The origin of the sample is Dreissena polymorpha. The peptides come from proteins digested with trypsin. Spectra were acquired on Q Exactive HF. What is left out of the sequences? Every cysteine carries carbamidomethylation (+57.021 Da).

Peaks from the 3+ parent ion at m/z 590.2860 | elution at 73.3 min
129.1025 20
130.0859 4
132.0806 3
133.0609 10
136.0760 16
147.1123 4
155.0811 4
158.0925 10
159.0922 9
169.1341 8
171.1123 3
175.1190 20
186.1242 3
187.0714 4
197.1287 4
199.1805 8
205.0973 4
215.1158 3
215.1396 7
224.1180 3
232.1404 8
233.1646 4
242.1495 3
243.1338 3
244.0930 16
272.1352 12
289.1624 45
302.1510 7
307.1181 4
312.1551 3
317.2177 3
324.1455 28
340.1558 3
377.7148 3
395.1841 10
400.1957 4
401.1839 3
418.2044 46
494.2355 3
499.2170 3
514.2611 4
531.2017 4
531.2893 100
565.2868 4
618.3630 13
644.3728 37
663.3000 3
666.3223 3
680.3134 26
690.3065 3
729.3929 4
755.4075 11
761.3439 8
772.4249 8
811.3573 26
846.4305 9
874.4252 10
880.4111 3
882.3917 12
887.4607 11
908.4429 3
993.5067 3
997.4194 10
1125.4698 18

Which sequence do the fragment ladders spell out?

The precursor at m/z 590.2860, charge 3+, has a neutral mass of 1767.836 Da.

y series, C-terminal residue first, counted from water plus a proton (19.018):
y1 175.1190: +156.1012 = R
y2 232.1404: +57.0214 = G
y3 289.1624: +57.0220 = G
y4 418.2044: +129.0420 = E
y5 531.2893: +113.0849 = L/I
y6 644.3728: +113.0835 = L/I
y7 772.4249: +128.0521 = Q
y8 887.4607: +115.0358 = D
From the final y ion to the whole peptide (MH+): 881.38 = a gap of unknown composition

In the b series, reading runs from the N-terminus and begins at a proton (1.007):
b2 324.1455: +323.1382 = a gap that may be H + W (this step gives no order)
b3 395.1841: +71.0386 = A
b5 565.2868: +170.1027 = a gap that may be A + V, or G + L/I (this step gives no order)
b6 680.3134: +115.0266 = D
b7 811.3573: +131.0439 = M
b8 882.3917: +71.0344 = A
b9 997.4194: +115.0277 = D
b10 1125.4698: +128.0504 = Q

These singly charged ions give only part of the sequence: (323.1382 Da)A(170.1027 Da)DMADQLLEGGR. Each L may be isoleucine.

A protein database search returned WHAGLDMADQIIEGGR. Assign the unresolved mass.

Gap 323.1382 -> WH (323.138)
Gap 170.1027 -> GL (170.106)
The whole peptide comes to 1767.836 Da, against 1767.836 measured.

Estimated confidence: 99%
Assigned peaks:
* 175.12 = y1
* 232.14 = y2
* 289.16 = y3
* 418.20 = y4
* 531.29 = y5
* 644.37 = y6
* 772.42 = y7
* 887.46 = y8
* 324.15 = b2
* 395.18 = b3
* 565.29 = b5
* 680.31 = b6
* 811.36 = b7
* 882.39 = b8
* 997.42 = b9
* 499.22 = b9^2
* 1125.47 = b10
* 158.09 = y1-NH3
* 215.12 = y2-NH3
* 272.14 = y3-NH3
* 400.20 = y4-H2O
* 514.26 = y5-NH3
* 755.41 = y7-NH3
* 377.71 = y7-H2O^2
* 171.11 = internal GL
* 187.07 = internal AD
* 215.14 = internal IE-CO
* 242.15 = internal QI
* 243.13 = internal IE
* 244.09 = internal DQ
* 159.09 = imm W